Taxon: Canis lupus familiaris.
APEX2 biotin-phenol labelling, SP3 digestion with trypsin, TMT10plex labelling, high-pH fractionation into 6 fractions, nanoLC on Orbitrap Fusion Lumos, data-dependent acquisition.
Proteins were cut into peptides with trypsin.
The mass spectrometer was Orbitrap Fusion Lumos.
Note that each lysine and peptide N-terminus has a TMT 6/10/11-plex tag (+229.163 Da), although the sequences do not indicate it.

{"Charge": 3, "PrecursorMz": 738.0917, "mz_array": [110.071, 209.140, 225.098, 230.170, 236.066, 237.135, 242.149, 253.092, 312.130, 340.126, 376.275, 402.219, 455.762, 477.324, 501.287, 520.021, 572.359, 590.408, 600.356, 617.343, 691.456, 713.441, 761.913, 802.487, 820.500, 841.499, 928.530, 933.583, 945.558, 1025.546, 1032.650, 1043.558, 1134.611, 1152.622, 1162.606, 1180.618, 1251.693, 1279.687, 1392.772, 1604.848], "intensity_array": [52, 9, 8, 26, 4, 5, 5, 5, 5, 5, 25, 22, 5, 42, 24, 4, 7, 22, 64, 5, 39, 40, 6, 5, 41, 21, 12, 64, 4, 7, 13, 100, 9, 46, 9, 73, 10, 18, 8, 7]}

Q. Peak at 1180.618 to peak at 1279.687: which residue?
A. The residue matching the gap of 99.069 is valine (V), residue mass 99.068.

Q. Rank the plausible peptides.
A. GDVVLQSDHVIETLTK
Match confidence: 0.99

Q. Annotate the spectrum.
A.
| m/z | ion |
|---|---|
| 110.07 | immonium H |
| 209.14 | internal HV-CO |
| 225.10 | internal DH-CO |
| 230.17 | whole tag |
| 237.14 | internal HV |
| 242.15 | internal LQ |
| 253.09 | internal DH |
| 340.13 | internal SDH |
| 376.28 | y1 |
| 402.22 | b2 |
| 477.32 | y2 |
| 501.29 | b3 |
| 572.36 | a4 |
| 590.41 | y3 |
| 600.36 | b4 |
| 691.46 | y4 |
| 713.44 | b5 |
| 802.49 | y5-H2O |
| 820.50 | y5 |
| 841.50 | b6 |
| 928.53 | b7 |
| 933.58 | y6 |
| 1025.55 | b8-H2O |
| 1032.65 | y7 |
| 1043.56 | b8 |
| 1152.62 | a9 |
| 1162.61 | b9-H2O |
| 1180.62 | b9 |
| 1251.69 | a10 |
| 1279.69 | b10 |
| 1392.77 | b11 |
| 1604.85 | b13-H2O |